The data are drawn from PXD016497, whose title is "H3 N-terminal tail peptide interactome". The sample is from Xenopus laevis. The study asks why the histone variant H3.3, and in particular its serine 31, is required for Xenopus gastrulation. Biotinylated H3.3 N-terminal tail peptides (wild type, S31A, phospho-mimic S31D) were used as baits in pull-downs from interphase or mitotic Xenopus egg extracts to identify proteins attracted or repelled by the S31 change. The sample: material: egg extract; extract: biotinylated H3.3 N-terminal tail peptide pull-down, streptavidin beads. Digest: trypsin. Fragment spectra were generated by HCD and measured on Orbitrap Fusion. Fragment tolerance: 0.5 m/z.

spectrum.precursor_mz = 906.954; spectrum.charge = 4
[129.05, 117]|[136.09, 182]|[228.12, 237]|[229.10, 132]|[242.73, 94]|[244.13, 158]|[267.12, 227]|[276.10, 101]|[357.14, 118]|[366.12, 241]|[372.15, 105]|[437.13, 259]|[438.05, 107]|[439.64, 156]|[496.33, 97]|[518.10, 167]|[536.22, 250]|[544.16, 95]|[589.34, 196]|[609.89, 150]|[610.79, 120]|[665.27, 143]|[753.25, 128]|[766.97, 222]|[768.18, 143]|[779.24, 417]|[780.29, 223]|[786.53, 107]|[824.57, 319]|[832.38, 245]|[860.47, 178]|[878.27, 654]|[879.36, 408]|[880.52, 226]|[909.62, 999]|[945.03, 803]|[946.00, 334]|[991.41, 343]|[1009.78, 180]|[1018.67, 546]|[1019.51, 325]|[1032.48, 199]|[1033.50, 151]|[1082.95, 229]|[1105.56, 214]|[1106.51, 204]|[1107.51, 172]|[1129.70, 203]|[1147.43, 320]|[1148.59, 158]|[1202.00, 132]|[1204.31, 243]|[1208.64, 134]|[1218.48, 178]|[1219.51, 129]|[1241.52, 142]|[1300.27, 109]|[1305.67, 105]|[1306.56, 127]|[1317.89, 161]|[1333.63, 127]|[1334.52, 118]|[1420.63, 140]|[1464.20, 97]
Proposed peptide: [Acetyl]-SHVAVENVLNLDQQFAGLDLNSADAESGVAGTKGR 0.99
Modifications: acetylation on the N-terminus | Molecular formula: C153H246N46O56 | Monoisotopic mass: 3623.7816 Da | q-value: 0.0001
Explained peaks: 267.12 [b2], 366.12 [b3], 437.13 [b4], 438.05 [b4 isotope], 439.64 [b8++], 496.33 [b9++], 518.10 [y5 or b5-H2O], 536.22 [b5], 589.34 [y6], 609.89 [b11++ or y13++], 665.27 [b6], 766.97 [y16++], 779.24 [b7], 780.29 [b7 isotope], 824.57 [y17++], 832.38 [y9], 878.27 [b8], 879.36 [b8 isotope], 909.62 [y19++], 945.03 [y20++], 991.41 [b9], 1018.67 [y21++], 1032.48 [y11], 1033.50 [y11 isotope], 1082.95 [y22++], 1105.56 [b10], 1147.43 [y12], 1148.59 [y12 isotope], 1204.31 [b22++ or y24++], 1218.48 [y13 or b11], 1305.67 [y14 or a12], 1317.89 [y26++], 1333.63 [b12], 1334.52 [b12 isotope]